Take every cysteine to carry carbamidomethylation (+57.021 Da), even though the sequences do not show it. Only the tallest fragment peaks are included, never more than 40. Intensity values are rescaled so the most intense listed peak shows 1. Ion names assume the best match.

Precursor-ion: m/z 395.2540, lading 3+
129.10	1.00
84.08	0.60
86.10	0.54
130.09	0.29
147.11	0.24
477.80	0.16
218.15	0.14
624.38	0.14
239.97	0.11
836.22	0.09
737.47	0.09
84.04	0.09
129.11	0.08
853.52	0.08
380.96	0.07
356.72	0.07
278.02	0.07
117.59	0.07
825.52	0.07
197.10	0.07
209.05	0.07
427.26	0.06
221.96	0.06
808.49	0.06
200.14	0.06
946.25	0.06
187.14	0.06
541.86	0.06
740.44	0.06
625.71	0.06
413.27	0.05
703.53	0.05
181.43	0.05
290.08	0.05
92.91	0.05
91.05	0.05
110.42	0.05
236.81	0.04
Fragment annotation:
* 129.10 = y1-18
* 84.08 = immonium K-17
* 86.10 = immonium L/I
* 130.09 = y1-17
* 147.11 = y1
* 477.80 = y9^2
* 218.15 = y2
* 853.52 = b8
* 427.26 = b8^2
* 200.14 = y2-18
* 541.86 = y10^2
* 740.44 = b7
Ranking:
1. TKGRPTVLLAK	confident, 99%
Modified residues: none
Chemical formula: C53H98N16O14
Intensity explained: 65%
Backbone bonds with an ion: 6 of 10
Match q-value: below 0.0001
Taxon: Nitrospira moscoviensis
Measured neutral mass: 1182.740 Da
Order not shown by the fragments: G3-V7

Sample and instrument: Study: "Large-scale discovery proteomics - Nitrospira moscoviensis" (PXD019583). Sampled organism(s): Nitrospira moscoviensis. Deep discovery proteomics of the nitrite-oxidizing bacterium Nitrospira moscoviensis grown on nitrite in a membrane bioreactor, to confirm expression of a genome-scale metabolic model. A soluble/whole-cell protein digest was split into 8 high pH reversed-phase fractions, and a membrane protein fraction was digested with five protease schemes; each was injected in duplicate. Experimental condition: run type: fraction series; strain: M-1; genome: NZ_CP011801.1; material: cells; medium: NOB mineral salts medium with nitrite; setting: membrane bioreactor, steady state; extract: soluble protein fraction, high pH reversed-phase fractionated; fraction: high pH fraction 6. enzyme=trypsin. Mass spectrometer: Q Exactive.